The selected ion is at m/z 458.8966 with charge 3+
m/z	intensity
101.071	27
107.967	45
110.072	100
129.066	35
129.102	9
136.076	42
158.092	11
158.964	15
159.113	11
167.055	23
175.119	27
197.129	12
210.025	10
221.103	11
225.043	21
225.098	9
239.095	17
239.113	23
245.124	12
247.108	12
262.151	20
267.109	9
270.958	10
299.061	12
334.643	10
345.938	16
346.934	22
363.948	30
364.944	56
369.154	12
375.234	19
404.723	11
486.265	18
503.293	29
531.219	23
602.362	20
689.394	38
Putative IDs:
1. QQYEHSVQISR: confident
Modifications: none
Formula: C58H91N19O20
Precursor error: -0.6 ppm
Bond coverage: 6 of 10
From protein: SEC14-like protein 2 (Sec14l2, Q99MS0)
Location: 276-286
Taxon: Rattus norvegicus
Precursor neutral mass: 1373.668 Da
Stretches of unproven order: Q1-H5
Fragment annotation: 101.071 [a1]; 110.072 [H immonium]; 136.076 [Y immonium]; 158.092 [y1-NH3]; 175.119 [y1]; 225.098 [internal HS]; 239.113 [b2-H2O]; 245.124 [y2-NH3]; 262.151 [y2]; 267.109 [internal EH]; 334.643 [b5-H2O 2+]; 375.234 [y3]; 404.723 [y7-H2O 2+]; 486.265 [y4-NH3]; 503.293 [y4]; 531.219 [b4-H2O]; 602.362 [y5]; 689.394 [y6]

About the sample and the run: The origin of the sample is Rattus norvegicus. The sample: method: nanoLC-MS/MS, data-dependent acquisition, label-free. The proteins had been digested by trypsin.